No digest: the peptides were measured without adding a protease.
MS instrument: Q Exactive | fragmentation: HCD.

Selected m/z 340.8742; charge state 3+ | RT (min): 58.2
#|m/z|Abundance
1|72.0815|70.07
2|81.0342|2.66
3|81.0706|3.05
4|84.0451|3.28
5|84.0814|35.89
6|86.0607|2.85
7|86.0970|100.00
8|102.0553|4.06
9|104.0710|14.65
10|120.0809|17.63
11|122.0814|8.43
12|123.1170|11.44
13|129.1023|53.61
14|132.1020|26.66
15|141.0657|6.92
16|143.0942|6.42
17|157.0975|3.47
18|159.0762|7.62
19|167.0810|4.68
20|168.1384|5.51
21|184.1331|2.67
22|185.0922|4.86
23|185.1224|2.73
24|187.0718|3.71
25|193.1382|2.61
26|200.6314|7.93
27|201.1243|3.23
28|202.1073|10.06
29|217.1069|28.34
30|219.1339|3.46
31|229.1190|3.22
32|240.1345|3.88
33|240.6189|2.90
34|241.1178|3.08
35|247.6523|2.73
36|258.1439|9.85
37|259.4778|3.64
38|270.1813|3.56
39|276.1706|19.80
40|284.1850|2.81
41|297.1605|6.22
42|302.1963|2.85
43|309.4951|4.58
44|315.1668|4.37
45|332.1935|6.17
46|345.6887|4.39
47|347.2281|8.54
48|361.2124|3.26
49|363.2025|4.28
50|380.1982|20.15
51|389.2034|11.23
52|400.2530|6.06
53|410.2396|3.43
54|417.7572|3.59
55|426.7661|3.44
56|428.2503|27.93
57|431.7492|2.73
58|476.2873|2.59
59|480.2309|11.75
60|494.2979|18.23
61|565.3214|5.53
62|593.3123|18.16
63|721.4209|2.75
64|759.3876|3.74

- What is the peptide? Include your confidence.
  {"KEGIVFKSL": "99%"}

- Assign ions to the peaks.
  imm(V) 72.0815, imm(E-H2O) 84.0451, imm(K-NH3) 84.0814, imm(L/I) 86.0970, imm(E) 102.0553, imm(F) 120.0809, y1 132.1020, internal EG-CO 159.0762, internal EG 187.0718, y2-H2O 201.1243, y2 219.1339, b2-H2O 240.1345, b2-NH3 241.1178, y4++ 247.6523, b2 258.1439, internal GIV 270.1813, internal FK 276.1706, b3 315.1668, y3 347.2281, internal FKS 363.2025, a4 400.2530, b4-H2O 410.2396, b4 428.2503, y4-H2O 476.2873, y4 494.2979

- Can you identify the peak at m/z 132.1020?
  Ion: y1. m/z: 132.1020. Corresponds to the last residue (L), charge 1+.

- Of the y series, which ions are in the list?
  y1, y2, y3 and y4.